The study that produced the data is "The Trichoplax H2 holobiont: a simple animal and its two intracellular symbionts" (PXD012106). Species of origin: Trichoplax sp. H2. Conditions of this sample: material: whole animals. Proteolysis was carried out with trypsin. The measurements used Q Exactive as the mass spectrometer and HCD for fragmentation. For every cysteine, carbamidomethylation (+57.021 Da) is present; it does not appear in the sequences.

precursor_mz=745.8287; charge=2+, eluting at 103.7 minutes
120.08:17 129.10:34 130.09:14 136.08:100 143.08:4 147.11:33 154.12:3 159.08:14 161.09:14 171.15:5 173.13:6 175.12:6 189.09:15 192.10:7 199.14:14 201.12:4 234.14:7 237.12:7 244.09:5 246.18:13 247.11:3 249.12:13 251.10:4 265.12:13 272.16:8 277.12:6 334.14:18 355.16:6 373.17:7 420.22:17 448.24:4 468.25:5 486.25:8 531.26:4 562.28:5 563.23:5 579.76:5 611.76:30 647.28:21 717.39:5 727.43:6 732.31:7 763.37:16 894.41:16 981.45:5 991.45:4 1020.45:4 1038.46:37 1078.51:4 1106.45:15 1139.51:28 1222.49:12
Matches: {"TSYTGSMSQQWSK": "fairly confident"}
Modified residues: none | Elemental formula: C63H95N17O23S | Calculated mass: 1489.6507 Da | Precursor error: -5.3 ppm | Share of listed intensity explained: 61% | Bond coverage: 9 of 12 | From protein: MAM domain-containing protein (TRIADDRAFT_64188, B3S5U0) | Position in protein: 2190-2202 | Precursor neutral mass: 1489.643 Da | Residues whose order the peaks leave open: T1-S2, S8-Q10
Ions assigned:
y1-H2O 129.10
y1-NH3 130.09
Imm-Y 136.08
y1 147.11
internal-TG 159.08
a2 161.09
b2 189.09
y2 234.14
internal-YT-CO 237.12
internal-YT-H2O 247.11
internal-SY 251.10
internal-YT 265.12
b3-H2O 334.14
y3 420.22
y4-NH3 531.26
y6 763.37
y7 894.41
y8 981.45
y9-H2O 1020.45
y9 1038.46
y10 1139.51